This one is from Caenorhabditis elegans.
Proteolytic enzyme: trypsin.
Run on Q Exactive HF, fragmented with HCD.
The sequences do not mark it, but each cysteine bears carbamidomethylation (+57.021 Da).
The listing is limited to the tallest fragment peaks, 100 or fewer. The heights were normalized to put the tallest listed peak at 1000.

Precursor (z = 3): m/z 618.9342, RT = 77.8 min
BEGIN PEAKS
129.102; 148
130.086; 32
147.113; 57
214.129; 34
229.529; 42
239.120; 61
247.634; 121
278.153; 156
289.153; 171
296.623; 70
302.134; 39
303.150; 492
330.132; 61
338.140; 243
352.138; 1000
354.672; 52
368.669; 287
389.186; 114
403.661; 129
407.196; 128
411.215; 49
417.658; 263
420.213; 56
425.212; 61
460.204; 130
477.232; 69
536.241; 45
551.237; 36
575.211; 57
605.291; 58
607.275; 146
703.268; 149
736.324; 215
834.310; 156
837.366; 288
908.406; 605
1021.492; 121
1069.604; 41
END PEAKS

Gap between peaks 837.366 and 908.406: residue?
Here the gap is 71.040, a match for alanine (A) with its residue mass of 71.037.

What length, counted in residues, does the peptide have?
Its length is 16 residues.

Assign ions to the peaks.
129.102 y1-18, 130.086 y1-17, 147.113 y1, 214.129 b2, 239.120 b5-98^2, 278.153 y2, 302.134 int ATE, 303.150 b6-98^2, 330.132 int EAE, 352.138 b6^2, 368.669 y6^2, 389.186 y3-18, 407.196 y3, 417.658 b7^2, 420.213 b4-98, 425.212 b8-98^2, 477.232 b5-98, 536.241 y4, 551.237 b10-18^2, 575.211 b5, 605.291 b6-98, 607.275 y5, 703.268 b6, 736.324 y6, 834.310 b7, 837.366 y7, 908.406 y8, 1021.492 y9

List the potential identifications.
RGS(+79.97)HGQMIATEAEEMK (99%)

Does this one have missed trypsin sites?
The chain stayed uncut after R1, which makes 1.